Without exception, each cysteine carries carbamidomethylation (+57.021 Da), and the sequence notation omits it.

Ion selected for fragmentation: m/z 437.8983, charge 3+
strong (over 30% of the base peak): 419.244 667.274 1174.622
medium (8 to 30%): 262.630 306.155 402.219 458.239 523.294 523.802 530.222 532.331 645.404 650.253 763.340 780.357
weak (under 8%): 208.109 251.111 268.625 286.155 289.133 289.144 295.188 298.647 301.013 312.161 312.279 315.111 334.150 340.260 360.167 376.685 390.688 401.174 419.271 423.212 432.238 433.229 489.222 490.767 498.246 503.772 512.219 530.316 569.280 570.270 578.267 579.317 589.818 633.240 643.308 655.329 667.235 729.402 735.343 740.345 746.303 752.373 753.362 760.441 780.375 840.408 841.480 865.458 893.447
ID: HEREDLLLMR
Confidence: near certain
Other possibilities: none
Modified residues: none
Calculated mass: 1310.6765 Da
Mass error: -2.6 ppm
Matched intensity: 65%
Source protein: Arginine biosynthesis bifunctional protein ArgJ (argJ, Q9A3Y4)
Species: Caulobacter vibrioides
Order taken from the database: none
Peak labels: 306.155 y2 +MR; 419.244 y3 +L; 532.331 y4 +L; 645.404 y5 +L; 760.441 y6 +D; 523.294 y8^2 +RE; 1174.622 y9 +E; 423.212 b3 +HER; 667.274 b5 +ED; 780.357 b6 +L; 390.688 b6^2; 893.447 b7 +L; 503.772 b8^2 +L; 569.280 b9^2 +M; 289.133 y2-NH3; 402.219 y3-NH3; 650.253 b5-NH3; 763.340 b6-NH3; 752.373 a6; 340.260 internal LLL; 401.174 internal RED; 530.222 internal ERED

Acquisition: The analysed material came from Caulobacter vibrioides NA1000. The sample: strain: NA1000; medium: PYE. The peptides come from proteins digested with trypsin. Mass spectrometer: timsTOF Pro.